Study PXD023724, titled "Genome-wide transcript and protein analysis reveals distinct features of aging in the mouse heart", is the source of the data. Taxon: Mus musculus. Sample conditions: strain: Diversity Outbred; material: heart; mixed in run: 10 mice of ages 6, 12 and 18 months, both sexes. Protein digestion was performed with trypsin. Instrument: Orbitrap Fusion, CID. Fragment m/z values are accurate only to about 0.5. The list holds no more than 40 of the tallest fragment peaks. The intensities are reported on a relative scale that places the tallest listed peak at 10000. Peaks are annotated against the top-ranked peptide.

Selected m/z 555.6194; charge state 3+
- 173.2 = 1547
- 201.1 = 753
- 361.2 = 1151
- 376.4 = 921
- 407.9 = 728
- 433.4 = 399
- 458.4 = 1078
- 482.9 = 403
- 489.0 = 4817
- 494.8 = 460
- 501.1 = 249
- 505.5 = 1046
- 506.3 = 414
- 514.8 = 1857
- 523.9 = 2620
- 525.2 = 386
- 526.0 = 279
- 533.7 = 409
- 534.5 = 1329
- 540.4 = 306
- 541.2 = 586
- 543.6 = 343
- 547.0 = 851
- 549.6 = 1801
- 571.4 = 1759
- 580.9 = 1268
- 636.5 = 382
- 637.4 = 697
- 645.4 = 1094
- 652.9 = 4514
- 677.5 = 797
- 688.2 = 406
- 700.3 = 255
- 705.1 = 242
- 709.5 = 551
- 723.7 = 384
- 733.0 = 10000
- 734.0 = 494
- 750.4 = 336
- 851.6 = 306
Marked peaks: y1+ at 376.4, y2+ at 505.5, y4+ at 677.5, y5++ at 407.9, y6++ at 458.4, y8++ at 571.4, y9++ at 652.9, y10++ at 733.0, y10+++ at 489.0, b2+ at 201.1, b3+ at 361.2, b5+ at 637.4, b6+ at 750.4, b7+ at 851.6, b8++ at 494.8, b10++ at 580.9, b11++ at 645.4, a2+ at 173.2, precursor-H2O+++ at 549.6
Peptide matches:
  SLC[Carbamidomethyl]YIITHGDEK[TMT6plex]	firm
Mods: carbamidomethylation on C3 and a TMT 6/10/11-plex tag on K12 | Molecular formula: C70[13C]4H118N17[15N]O23S | Calculated mass: 1663.8442 Da | Share of listed intensity explained: 73% | From protein: Myosin regulatory light chain 2, atrial isoform (Myl7, Q9QVP4)